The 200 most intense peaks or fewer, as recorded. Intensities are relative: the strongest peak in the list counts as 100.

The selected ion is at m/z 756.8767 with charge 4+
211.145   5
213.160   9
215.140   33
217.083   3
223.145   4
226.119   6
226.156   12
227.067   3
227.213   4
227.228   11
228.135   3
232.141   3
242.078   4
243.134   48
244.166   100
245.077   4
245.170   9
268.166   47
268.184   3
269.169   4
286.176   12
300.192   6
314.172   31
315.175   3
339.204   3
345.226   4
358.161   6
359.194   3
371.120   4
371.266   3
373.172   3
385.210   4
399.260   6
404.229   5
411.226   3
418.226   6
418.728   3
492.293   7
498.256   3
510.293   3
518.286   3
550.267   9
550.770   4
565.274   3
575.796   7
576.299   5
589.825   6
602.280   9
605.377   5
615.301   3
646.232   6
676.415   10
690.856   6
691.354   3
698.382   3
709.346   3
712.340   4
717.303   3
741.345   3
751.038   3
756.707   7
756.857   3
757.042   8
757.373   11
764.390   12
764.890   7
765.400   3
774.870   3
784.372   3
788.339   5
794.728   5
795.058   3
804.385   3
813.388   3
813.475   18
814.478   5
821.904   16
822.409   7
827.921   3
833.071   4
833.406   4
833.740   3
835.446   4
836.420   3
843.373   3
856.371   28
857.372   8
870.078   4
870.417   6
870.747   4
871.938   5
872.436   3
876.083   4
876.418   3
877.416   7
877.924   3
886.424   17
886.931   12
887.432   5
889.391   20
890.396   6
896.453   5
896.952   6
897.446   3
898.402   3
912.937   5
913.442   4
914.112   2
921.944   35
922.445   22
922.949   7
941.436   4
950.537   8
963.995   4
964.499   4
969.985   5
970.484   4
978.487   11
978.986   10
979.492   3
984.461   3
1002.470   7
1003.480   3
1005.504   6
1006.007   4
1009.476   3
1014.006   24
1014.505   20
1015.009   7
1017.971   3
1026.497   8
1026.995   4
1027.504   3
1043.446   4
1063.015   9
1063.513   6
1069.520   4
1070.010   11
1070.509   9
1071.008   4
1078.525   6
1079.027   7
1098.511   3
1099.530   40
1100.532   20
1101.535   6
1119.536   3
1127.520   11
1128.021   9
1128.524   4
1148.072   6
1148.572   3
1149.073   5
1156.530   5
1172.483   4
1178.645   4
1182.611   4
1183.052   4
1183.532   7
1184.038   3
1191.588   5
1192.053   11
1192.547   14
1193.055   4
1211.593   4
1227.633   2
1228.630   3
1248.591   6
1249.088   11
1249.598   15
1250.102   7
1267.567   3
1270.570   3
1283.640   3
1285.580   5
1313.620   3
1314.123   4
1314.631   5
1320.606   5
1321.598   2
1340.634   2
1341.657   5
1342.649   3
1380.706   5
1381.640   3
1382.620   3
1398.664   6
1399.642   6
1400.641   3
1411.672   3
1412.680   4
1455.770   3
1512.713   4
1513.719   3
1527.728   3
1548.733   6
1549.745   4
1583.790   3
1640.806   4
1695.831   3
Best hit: VSVLEDSGLDAFHAELNKPITADNEDPK (confidence 0.99)
Precursor mass error: +1.8 ppm | Cleavages seen: 21 of 27 | Protein: Fatty acid synthase (fasn, A0AC58GYB1) | Position in protein: 959-986 | Taxon: Danio rerio | Stretches of unproven order: V1-V3, G8-L9, E15-L16, N24-E25, P27-K28
Peak assignments:
  244.166 y2+
  359.194 y3+
  602.280 y5+
  717.303 y6+
  788.339 y7+
  889.391 y8+
  1002.470 y9+
  1099.530 y10+
  550.267 y10++
  1227.633 y11+
  1341.657 y12+
  1583.790 y14+
  827.921 y15++
  896.453 y16++
  969.985 y17++
  1005.504 y18++
  1063.015 y19++
  1148.072 y21++
  1191.588 y22++
  794.728 y22+++
  1249.088 y23++
  833.071 y23+++
  1313.620 y24++
  876.083 y24+++
  286.176 b3+
  399.260 b4+
  226.156 y2-H2O+
  984.461 y9-H2O+
  268.166 b3-H2O+
  510.293 b5-H2O+
  371.266 a4+
  300.192 internal-SVL
  314.172 internal-AEL
  358.161 internal-LED
  373.172 internal-DSGL
  498.256 internal-PITAD
  245.170 y2+ isotope
  269.169 b3-H2O+ isotope
  315.175 internal-AEL isotope
  550.770 y10++ isotope
  795.058 y22+++ isotope
  833.406 y23+++ isotope
  833.740 y23+++ 2nd isotope
  876.418 y24+++ isotope
  890.396 y8+ isotope
  896.952 y16++ isotope
  897.446 y16++ 2nd isotope
  970.484 y17++ isotope
  1003.480 y9+ isotope
  1006.007 y18++ isotope
  1063.513 y19++ isotope
  1100.532 y10+ isotope
  1101.535 y10+ 2nd isotope
  1148.572 y21++ isotope
  1149.073 y21++ 2nd isotope
  1228.630 y11+ isotope
  1249.598 y23++ isotope
  1250.102 y23++ 2nd isotope
  1314.123 y24++ isotope
  1314.631 y24++ 2nd isotope
  1342.649 y12+ isotope

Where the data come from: The sample is from Danio rerio. Protease: trypsin. Fragmentation | HCD.